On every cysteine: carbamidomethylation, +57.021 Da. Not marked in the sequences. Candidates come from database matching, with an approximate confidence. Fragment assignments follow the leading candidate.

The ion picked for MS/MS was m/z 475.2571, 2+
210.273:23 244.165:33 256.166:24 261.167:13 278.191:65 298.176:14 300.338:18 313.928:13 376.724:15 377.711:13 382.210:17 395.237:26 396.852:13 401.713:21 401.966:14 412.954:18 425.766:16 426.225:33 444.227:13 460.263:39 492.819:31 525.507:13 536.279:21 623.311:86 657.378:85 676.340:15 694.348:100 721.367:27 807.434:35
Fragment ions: 278.191 (y2), 536.279 (y4), 623.311 (y5), 694.348 (y6), 807.434 (y7), 256.166 (b3), 261.167 (y2-NH3), 676.340 (y6-H2O)
ID: AALASEEPR(+6)
Probability correct: 99%
Mods: a heavy SILAC label on R9
Formula: C33[13C]6H66N12O15
Monoisotopic mass: 948.4972 Da
Mass error: +2.6 ppm
Share of listed intensity explained: 42%
Bonds covered: 5 of 8
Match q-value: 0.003
Species: Homo sapiens
Neutral mass: 948.500 Da
Order taken from the database: P8-R9

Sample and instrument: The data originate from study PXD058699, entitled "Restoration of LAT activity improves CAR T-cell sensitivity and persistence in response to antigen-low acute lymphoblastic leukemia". Sampled organism(s): Homo sapiens. Recorded for this sample: strain: Jurkat (CD22BBz CAR clone) co-incubated with NALM6; material: cells; time: 15 min co-incubation; extract: phosphopeptides (TiO2 and Fe-NTA enrichment); fraction: high pH fraction 6. The enzyme used for digestion was trypsin. MS instrument: Q Exactive HF-X | fragmentation: HCD.